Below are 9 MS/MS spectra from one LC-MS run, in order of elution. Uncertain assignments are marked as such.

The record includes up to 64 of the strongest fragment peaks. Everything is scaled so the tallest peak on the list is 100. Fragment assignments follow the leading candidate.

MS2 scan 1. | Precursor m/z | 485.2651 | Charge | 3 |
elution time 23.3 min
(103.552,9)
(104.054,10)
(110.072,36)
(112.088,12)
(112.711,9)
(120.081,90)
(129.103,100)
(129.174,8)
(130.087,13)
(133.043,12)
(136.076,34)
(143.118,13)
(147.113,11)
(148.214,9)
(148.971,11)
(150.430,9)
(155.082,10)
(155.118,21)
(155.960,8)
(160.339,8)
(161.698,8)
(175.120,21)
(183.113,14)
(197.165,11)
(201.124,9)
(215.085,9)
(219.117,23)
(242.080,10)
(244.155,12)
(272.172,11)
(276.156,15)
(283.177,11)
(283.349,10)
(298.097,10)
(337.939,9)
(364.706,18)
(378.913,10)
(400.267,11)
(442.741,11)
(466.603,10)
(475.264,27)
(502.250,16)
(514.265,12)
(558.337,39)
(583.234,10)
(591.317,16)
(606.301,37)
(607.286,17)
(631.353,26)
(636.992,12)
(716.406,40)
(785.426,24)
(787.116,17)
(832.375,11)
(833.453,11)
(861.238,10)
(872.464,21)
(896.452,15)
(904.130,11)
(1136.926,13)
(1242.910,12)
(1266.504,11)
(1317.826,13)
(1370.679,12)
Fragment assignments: y1 +R = 175.120, y2 +P = 272.172, y3 +K = 400.267, y4^2 +S = 244.155, y5 +A = 558.337, y7 +SA = 716.406, b5 = 591.317, b8 +FSA = 896.452, b2-17 = 183.113, imm(R-17) = 112.088, imm(F) = 120.081, imm(Y) = 136.076
Proposed peptide: KAVEYFSAASKPR, probability 0.99
Explained intensity: 29%

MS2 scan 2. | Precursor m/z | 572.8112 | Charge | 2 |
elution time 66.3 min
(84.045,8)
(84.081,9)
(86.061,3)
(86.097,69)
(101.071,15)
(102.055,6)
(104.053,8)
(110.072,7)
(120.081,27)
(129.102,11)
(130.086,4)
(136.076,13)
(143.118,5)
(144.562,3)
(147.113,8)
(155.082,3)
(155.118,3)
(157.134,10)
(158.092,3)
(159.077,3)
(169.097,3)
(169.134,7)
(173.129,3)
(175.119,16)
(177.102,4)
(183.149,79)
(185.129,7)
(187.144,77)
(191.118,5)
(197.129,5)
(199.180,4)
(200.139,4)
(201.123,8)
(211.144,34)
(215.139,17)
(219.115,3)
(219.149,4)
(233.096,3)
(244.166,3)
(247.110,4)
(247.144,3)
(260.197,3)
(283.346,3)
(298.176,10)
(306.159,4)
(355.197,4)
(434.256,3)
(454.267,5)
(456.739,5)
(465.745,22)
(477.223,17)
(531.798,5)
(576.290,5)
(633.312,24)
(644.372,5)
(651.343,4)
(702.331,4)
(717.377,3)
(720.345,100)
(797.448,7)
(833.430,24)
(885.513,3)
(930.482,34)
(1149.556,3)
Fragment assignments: y1 +R = 175.119, y2 +M = 306.159, y4 +GN = 477.223, y5 +V = 576.290, y6 +G = 633.312, y7 +S = 720.345, y8 +L = 833.430, y9 +P = 930.482, y9^2 = 465.745, b2 +TL = 215.139, y1-17 = 158.092, y7-18 = 702.331, y9-18^2 = 456.739, b2-18 = 197.129, a2 = 187.144, int(LS-28) = 173.129, int(LP-28) = 183.149, int(LS) = 201.123, int(LP) = 211.144, int(PLS) = 298.176, int(PLSG) = 355.197, int(PLSGV) = 454.267, imm(L/I) = 86.097, imm(M) = 104.053
Proposed peptide: TLPLSGVGNMR, probability 0.99
Explained intensity: 72%

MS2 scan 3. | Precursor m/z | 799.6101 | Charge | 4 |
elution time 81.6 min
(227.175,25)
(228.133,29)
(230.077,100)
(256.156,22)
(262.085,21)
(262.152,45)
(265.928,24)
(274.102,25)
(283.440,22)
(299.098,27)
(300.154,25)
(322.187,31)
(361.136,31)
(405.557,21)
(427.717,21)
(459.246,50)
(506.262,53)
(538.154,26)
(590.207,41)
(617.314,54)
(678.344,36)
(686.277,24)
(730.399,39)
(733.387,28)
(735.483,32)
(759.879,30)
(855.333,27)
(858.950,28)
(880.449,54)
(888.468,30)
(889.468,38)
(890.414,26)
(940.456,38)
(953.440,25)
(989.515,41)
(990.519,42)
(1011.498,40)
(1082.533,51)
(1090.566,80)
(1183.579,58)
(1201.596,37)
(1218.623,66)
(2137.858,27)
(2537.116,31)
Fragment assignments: y2 +FR = 322.187, y3 +H = 459.246, y5 +SA = 617.314, y6 +L = 730.399, y8 +GT = 888.468, y9 +T = 989.515, y10 +T = 1090.566, y11 +Q = 1218.623, y12^2 +H = 678.344, y13^2 +Y = 759.879, b2 +ND = 230.077, b6 = 590.207, y5-18^2 = 300.154, y11-17 = 1201.596, b3-18 = 299.098, int(IL) = 227.175, int(LN) = 228.133, int(SGE) = 274.102, int(SSGE) = 361.136, y9 M+1 = 990.519
Proposed peptide: NDSSGEILNNNC(cam)VMEYHQTTGTLSAHFR, probability 0.90
Explained intensity: 52%

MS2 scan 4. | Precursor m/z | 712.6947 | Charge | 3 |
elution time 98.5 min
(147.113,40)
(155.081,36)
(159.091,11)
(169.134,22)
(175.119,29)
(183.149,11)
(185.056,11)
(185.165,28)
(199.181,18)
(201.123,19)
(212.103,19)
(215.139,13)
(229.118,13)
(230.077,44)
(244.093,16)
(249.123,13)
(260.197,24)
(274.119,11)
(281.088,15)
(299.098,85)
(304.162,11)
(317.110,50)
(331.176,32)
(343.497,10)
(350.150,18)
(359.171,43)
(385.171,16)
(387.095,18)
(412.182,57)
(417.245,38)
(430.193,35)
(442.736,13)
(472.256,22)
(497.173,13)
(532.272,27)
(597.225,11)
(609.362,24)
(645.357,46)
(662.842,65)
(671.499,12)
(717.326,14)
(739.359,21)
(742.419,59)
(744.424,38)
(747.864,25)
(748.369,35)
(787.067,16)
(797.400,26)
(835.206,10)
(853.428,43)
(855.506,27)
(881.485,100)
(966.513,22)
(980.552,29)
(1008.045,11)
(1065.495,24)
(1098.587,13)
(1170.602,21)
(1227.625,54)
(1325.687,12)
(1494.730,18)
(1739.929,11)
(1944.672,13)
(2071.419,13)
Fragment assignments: y1 +R = 175.119, y2 +E = 304.162, y3 +L = 417.245, y4 +D = 532.272, y5 +L = 645.357, y6 +V = 744.424, y7 +H = 881.485, y8 +V = 980.552, y14 = 1494.730, y14^2 = 747.864, y15^2 +V = 797.400, b2 +DN = 230.077, b3 +S = 317.110, b4 +L = 430.193, b3-18 = 299.098, b4-18 = 412.182, b8-17 = 739.359, int(SL) = 201.123, int(LD) = 229.118, y14^2 M+1 = 748.369
Proposed peptide: DNSLIVGGGDNNVHVLDLER, probability 0.99
Explained intensity: 44%
Apparently also in the isolation window: VPGGFIEDSYVLK (2+), giving y1 = 147.113, y2 = 260.197, y5 = 609.362, y7 = 853.428, y8 = 966.513, b10 = 1065.495, y10 = 1170.602, y11 = 1227.625

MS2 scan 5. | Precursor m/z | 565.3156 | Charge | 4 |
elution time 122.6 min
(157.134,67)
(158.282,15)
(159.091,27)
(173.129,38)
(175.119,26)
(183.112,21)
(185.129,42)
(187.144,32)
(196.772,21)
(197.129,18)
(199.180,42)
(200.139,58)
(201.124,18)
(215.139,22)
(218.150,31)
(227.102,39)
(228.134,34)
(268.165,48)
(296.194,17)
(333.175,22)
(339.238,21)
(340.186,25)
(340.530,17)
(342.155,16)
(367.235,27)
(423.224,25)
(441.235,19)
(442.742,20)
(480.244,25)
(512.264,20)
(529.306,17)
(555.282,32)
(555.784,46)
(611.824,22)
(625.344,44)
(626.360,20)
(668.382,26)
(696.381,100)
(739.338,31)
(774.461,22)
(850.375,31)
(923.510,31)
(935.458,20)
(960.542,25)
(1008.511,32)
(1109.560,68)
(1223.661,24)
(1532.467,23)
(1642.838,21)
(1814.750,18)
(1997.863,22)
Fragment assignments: y8 = 1008.511, y9 +T = 1109.560, y9^2 = 555.282, y10^2 +I = 611.824, b3 +FGH = 342.155, b5 +LG = 512.264, b6 +L = 625.344, b7 +A = 696.381, b9 +IN = 923.510
Proposed peptide: FGHLGLAINLITSEDRFNLK, probability 0.90
Explained intensity: 24%

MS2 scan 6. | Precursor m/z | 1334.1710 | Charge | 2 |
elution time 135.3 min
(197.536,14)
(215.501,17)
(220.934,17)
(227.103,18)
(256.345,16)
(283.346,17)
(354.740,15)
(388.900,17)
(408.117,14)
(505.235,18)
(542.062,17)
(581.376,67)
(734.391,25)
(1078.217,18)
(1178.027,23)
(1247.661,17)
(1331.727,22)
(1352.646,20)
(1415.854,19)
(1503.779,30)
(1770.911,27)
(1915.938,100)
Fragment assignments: y5 = 581.376, y11 = 1247.661, y14 +GAQ = 1503.779, y18 = 1915.938, b7-18 = 734.391, int(EP) = 227.103
Proposed peptide: SGAYLFLPGEEGAQLYSSSEPPLVR, probability 0.60; or something else, probability 0.40

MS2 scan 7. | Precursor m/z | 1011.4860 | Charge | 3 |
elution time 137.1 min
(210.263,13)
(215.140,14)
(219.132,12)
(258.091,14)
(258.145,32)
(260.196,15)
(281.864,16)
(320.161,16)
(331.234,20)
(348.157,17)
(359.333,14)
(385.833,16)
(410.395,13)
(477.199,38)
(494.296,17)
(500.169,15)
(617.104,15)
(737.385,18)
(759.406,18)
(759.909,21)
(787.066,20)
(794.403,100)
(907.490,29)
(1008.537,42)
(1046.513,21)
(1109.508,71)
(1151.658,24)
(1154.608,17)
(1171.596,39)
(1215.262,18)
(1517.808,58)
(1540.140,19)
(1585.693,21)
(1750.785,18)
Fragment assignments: y2 +LK = 260.196, y3 +A = 331.234, y4 +Y = 494.296, y6 +DQ = 737.385, y7 +G = 794.403, y8 +L = 907.490, y9 +T = 1008.537, y10 +Y = 1171.596, b9 = 1109.508, b13 = 1585.693, int(TL) = 215.140, int(PSY) = 348.157, int(PSYE) = 477.199
Proposed peptide: THYM(ox)IGYNLPSYEYLYTLGDQYALK, probability 0.90
Explained intensity: 52%

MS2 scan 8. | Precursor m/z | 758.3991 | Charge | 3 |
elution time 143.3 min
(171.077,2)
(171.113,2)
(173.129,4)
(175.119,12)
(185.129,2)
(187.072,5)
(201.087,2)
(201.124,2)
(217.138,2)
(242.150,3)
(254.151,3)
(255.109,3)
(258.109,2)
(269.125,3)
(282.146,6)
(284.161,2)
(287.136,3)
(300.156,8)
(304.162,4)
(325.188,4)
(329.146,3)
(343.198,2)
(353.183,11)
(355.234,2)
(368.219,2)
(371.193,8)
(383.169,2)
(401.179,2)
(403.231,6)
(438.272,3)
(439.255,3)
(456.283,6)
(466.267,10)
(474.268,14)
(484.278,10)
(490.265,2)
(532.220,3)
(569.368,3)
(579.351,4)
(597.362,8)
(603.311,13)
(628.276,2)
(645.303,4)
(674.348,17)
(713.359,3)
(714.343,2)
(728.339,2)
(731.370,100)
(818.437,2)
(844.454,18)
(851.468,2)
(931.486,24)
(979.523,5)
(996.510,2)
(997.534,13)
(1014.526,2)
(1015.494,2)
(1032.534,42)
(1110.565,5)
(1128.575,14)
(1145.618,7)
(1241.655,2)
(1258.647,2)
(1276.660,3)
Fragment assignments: y1 +R = 175.119, y2 +E = 304.162, y3 +V = 403.231, y4 +A = 474.268, y5 +E = 603.311, y6 +A = 674.348, y7 +G = 731.370, y8 +L = 844.454, y9 +S = 931.486, y10 +T = 1032.534, y11 +I = 1145.618, y12 +M = 1276.660, b2 +EG = 187.072, b3 +L = 300.156, b4 +A = 371.193, b5 +L = 484.278, b6 +I = 597.362, b10 = 997.534, b11 +M = 1128.575, b12 +I = 1241.655, y2-17 = 287.136, y7-18 = 713.359, y7-17 = 714.343, y10-18 = 1014.526, y12-18 = 1258.647, b3-18 = 282.146, b4-18 = 353.183, b5-18 = 466.267, b6-18 = 579.351, b9-18 = 851.468, b10-18 = 979.523, b11-18 = 1110.565, a4 = 343.198, a5 = 456.283, a6 = 569.368, int(GL) = 171.113, int(SL-28) = 173.129, int(LA) = 185.129, int(AE) = 201.087, int(SL) = 201.124, int(GLA) = 242.150, int(GAE) = 258.109, int(GAEA) = 329.146, int(GLAL) = 355.234, int(NGTQ) = 401.179
Proposed peptide: EGLALINGTQMITSLGAEAVER, probability 0.99
Explained intensity: 90%

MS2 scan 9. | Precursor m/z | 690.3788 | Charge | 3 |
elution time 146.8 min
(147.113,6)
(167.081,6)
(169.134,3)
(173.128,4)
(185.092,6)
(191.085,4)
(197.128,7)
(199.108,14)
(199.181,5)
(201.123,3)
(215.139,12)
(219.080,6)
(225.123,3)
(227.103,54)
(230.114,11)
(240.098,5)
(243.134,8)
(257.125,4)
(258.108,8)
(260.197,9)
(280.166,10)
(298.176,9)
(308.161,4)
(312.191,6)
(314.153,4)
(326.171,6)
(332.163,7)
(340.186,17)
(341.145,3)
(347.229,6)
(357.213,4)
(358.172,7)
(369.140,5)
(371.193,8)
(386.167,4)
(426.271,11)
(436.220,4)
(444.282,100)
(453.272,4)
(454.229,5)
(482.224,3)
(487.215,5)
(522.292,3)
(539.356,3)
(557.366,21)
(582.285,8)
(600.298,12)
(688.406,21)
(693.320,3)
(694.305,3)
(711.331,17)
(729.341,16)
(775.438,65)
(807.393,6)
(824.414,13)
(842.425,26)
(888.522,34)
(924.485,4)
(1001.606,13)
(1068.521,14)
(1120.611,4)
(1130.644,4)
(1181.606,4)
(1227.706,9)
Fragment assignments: y1 +K = 147.113, y2 +L = 260.197, y3 +S = 347.229, y4 +P = 444.282, y5 +L = 557.366, y6 +M = 688.406, y7 +S = 775.438, y8 +L = 888.522, y9 +I = 1001.606, y10 +E = 1130.644, y11 +P = 1227.706, b2 +EL = 243.134, b5 +TQQ = 600.298, b6 +E = 729.341, b7 +L = 842.425, b9 +PE = 1068.521, b10 +I = 1181.606, y4-18 = 426.271, y5-18 = 539.356, b2-18 = 225.123, b3-18 = 326.171, b4-18 = 454.229, b5-18 = 582.285, b6-18 = 711.331, b7-18 = 824.414, a2 = 215.139, int(PS-18) = 167.081, int(LS-28) = 173.128, int(PS) = 185.092, int(SM-28) = 191.085, int(PE-28) = 199.108, int(LS) = 201.123, int(SM) = 219.080, int(PE) = 227.103, int(TQ) = 230.114, int(QE-18) = 240.098, int(QQ) = 257.125, int(QE) = 258.108, int(LPS-18) = 280.166, int(LPS) = 298.176, int(LSM-18) = 314.153, int(LSM) = 332.163, int(ELP) = 340.186, int(TQQ) = 358.172, int(QEL) = 371.193, int(QQE) = 386.167, int(LPEI) = 453.272, int(TQQE) = 487.215
Proposed peptide: ELTQQELPEILSMLPSLK, probability 0.99
Explained intensity: 91%

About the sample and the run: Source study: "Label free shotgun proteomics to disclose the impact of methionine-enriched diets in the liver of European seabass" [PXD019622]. Sampled organism(s): Dicentrarchus labrax. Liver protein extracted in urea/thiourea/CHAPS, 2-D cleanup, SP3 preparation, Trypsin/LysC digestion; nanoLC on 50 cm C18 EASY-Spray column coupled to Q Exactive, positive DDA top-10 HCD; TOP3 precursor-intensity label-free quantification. Sample conditions: material: liver; time: 85 days of feeding. Protease: trypsin. MS instrument: Q Exactive.